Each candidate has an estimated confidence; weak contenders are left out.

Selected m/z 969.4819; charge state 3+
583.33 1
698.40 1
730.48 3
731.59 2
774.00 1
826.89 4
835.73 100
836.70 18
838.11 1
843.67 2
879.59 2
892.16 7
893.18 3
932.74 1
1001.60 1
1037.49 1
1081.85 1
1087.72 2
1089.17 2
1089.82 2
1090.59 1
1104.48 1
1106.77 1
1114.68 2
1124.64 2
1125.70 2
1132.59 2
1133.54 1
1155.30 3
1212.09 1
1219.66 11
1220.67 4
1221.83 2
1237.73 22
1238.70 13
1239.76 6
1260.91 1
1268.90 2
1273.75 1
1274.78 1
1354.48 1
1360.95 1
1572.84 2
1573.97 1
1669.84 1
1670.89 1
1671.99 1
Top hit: EAGLDITHIC[Propionamide]LPPDSGEDEIIDEILK (confidence 35%)
Labelled peaks: 730.48 = y6, 835.73 = y15^2, 892.16 = y16^2, 1124.64 = b10, 1219.66 = b11-H2O, 1220.67 = b11-H2O 13C, 1237.73 = b11, 1238.70 = b11 13C, 1268.90 = y22^2, 1572.84 = y14, 1573.97 = y14 13C

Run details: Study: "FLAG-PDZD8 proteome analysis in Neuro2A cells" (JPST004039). Taxonomy: Mus musculus. Sample conditions: strain: Neuro2A; material: cells; extract: anti-FLAG immunoprecipitate. Proteins were cut into peptides with trypsin. The instrument was LTQ Orbitrap. Fragment m/z values are accurate only to about 0.5.